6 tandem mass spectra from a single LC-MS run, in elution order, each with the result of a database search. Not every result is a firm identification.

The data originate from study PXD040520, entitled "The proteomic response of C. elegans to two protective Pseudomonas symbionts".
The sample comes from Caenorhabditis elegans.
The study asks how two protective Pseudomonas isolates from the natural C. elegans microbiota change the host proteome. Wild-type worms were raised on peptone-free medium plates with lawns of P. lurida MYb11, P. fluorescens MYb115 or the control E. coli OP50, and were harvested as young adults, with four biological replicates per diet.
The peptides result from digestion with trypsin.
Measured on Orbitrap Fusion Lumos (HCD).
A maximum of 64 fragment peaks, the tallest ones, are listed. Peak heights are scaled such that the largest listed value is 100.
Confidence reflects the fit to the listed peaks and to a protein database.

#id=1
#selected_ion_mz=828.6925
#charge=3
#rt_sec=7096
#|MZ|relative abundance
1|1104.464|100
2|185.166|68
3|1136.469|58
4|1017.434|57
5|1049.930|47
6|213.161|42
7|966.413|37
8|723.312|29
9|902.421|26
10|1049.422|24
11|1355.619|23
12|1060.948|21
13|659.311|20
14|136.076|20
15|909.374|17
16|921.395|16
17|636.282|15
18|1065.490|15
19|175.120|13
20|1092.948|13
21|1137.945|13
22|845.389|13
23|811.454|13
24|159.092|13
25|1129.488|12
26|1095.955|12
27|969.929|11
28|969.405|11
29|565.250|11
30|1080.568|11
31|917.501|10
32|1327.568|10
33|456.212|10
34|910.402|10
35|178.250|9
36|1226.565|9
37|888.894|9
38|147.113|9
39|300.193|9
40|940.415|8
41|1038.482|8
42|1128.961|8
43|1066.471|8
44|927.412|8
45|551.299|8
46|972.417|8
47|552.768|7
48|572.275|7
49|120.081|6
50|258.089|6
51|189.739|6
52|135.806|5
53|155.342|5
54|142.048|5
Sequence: unidentified

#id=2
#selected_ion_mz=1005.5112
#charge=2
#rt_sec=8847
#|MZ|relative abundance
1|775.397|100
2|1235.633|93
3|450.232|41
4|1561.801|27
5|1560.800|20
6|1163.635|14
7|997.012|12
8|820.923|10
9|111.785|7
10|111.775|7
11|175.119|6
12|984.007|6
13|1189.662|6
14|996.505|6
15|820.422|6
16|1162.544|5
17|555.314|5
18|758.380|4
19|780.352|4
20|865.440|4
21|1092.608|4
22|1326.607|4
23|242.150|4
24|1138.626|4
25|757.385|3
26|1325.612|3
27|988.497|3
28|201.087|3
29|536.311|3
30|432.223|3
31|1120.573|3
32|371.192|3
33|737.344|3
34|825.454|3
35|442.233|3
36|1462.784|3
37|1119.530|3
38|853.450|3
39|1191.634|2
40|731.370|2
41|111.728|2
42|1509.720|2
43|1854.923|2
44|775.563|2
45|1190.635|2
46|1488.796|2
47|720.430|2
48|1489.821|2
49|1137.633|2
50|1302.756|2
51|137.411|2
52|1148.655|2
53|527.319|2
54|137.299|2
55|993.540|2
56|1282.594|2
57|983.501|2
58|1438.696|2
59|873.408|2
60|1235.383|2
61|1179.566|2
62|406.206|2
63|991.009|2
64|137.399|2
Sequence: GIAELAIYPAVDPLDSTSR with a sodium ion in place of a proton (+21.982 Da); the site is not settled
ID confidence: 40%
Peaks accounted for: 175.119: y1, 450.232: y4, 775.397: y7, 1179.566: y11, 820.422: y15++, 242.150: b3, 371.192: b4, 555.314: b6, 1235.633: b12, 1560.800: b15, 432.223: y4-H2O, 757.385: y7-H2O, 1162.544: y11-NH3, 1325.612: y12-NH3, 1438.696: y13-NH3, 1509.720: y14-NH3, 527.319: a6, 996.505: precursor-H2O++, 201.087: internal AE, 820.923: y15++ 13C, 997.012: precursor-H2O++ 13C, 1326.607: y12-NH3 13C, 1561.801: b15 13C

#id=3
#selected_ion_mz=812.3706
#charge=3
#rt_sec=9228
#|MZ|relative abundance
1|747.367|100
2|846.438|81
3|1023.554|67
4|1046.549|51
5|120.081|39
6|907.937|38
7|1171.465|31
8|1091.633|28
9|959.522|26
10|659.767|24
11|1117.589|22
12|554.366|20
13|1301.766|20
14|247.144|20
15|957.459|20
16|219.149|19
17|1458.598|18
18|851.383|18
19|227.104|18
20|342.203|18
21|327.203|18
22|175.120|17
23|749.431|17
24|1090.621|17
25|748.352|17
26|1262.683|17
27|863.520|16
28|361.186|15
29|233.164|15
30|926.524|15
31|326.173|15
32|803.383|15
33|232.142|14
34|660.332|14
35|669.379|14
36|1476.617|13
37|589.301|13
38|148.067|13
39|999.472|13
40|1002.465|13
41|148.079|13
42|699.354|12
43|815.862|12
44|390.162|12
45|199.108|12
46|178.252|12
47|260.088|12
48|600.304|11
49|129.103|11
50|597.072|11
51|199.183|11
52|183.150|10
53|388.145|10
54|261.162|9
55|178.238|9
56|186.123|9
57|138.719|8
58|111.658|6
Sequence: SASEM[+15.9949]VLADDNFASIVSAVEEGR + a sodium ion in place of a proton (+21.982 Da) (site open)
ID confidence: 90%
Taxon: Caenorhabditis elegans
Peaks accounted for: 175.120: y1, 232.142: y2, 361.186: y3, 589.301: y5, 660.332: y6, 747.367: y7, 846.438: y8, 959.522: y9, 1046.549: y10, 1117.589: y11, 815.862: y15++, 851.383: y16++, 907.937: y17++, 957.459: y18++, 1171.465: b11, 1476.617: b14, 1458.598: b14-H2O, 120.081: imm(F)

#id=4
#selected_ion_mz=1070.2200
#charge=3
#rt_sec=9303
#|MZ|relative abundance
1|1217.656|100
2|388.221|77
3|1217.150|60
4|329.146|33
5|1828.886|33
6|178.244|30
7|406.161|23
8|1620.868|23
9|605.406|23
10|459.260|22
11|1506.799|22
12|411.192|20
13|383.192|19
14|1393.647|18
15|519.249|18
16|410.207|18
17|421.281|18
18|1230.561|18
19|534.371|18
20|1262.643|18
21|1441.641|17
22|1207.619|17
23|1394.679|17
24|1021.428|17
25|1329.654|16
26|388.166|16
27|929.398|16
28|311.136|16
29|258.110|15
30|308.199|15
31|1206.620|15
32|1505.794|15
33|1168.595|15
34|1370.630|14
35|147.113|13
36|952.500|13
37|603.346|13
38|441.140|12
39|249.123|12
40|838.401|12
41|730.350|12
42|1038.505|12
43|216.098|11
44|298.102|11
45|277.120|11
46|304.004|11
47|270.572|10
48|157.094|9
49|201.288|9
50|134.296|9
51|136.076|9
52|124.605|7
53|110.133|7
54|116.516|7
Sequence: QEAVSM[+15.9949]IPPLLLAPTSEHFVLDLC[+57.0215]AAPGSK via the M+1 peak
ID confidence: 60%
Peaks accounted for: 147.113: y1, 388.221: y4, 459.260: y5, 1828.886: y17, 1217.150: y23++, 258.110: b2, 329.146: b3, 311.136: b3-H2O, 410.207: b4-H2O, 411.192: b4-NH3, 308.199: internal IPP, 421.281: internal IPPL, 605.406: internal PPLLLA, 1217.656: y23++ 13C

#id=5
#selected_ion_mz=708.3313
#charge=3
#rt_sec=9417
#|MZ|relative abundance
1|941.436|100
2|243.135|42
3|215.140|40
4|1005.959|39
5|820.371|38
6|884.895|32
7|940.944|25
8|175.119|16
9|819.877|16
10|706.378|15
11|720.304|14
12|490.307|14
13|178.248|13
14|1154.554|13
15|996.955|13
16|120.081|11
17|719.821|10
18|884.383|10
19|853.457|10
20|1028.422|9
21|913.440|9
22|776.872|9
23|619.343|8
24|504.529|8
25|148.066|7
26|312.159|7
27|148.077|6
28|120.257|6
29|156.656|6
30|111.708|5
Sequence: IEIESLFDGEDFSETLTR with a sodium ion in place of a proton (+21.982 Da) (unlocalised)
ID confidence: 90%
Taxon: Caenorhabditis elegans
Peaks accounted for: 175.119: y1, 490.307: y4, 619.343: y5, 706.378: y6, 853.457: y7, 1154.554: y10, 719.821: y12++, 819.877: y14++, 884.383: y15++, 940.944: y16++, 243.135: b2, 996.955: y17-NH3++, 215.140: a2, 120.081: imm(F)

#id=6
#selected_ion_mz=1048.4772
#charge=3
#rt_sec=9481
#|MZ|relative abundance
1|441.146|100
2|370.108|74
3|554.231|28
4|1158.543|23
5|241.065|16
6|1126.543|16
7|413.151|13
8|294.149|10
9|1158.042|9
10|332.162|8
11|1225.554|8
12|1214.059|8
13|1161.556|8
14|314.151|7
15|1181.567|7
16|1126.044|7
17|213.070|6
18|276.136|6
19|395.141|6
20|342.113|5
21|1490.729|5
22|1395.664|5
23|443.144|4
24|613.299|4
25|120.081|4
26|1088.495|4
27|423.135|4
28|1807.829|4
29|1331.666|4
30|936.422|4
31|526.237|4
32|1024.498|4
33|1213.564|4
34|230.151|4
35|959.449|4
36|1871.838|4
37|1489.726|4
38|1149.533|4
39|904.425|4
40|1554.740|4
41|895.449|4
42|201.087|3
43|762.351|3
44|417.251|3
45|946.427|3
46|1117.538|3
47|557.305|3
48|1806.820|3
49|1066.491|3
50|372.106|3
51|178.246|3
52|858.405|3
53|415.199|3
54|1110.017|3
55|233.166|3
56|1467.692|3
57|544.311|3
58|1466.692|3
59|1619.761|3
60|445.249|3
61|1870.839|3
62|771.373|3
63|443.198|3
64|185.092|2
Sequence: C[+39.9949]PEALFQPSFLGMESAGIHETSYNSIM[+15.9949]K
ID confidence: 75%
Peaks accounted for: 294.149: y2, 771.373: y6, 858.405: y7, 959.449: y8, 1088.495: y9, 1225.554: y10, 1395.664: y12, 1466.692: y13, 1870.839: y17, 1158.042: y21++, 241.065: b2, 370.108: b3, 441.146: b4, 554.231: b5, 230.151: y2-CH4SO, 544.311: y5-CH4SO, 895.449: y8-CH4SO, 1024.498: y9-CH4SO, 1161.556: y10-CH4SO, 1331.666: y12-CH4SO, 1489.726: y14-CH4SO, 1126.044: y21-CH4SO++, 1149.533: y21-NH3++, 1213.564: y22-NH3++, 423.135: b4-H2O, 213.070: a2, 342.113: a3, 413.151: a4, 526.237: a5, 185.092: internal PS, 201.087: internal EA, 276.136: internal FQ, 314.151: internal PSF-H2O, 332.162: internal PSF, 445.249: internal PSFL, 120.081: imm(F), 1126.543: y21-CH4SO++ 13C, 1158.543: y21++ 13C, 1214.059: y22-NH3++ 13C, 1467.692: y13 13C, 1490.729: y14-CH4SO 13C, 1871.838: y17 13C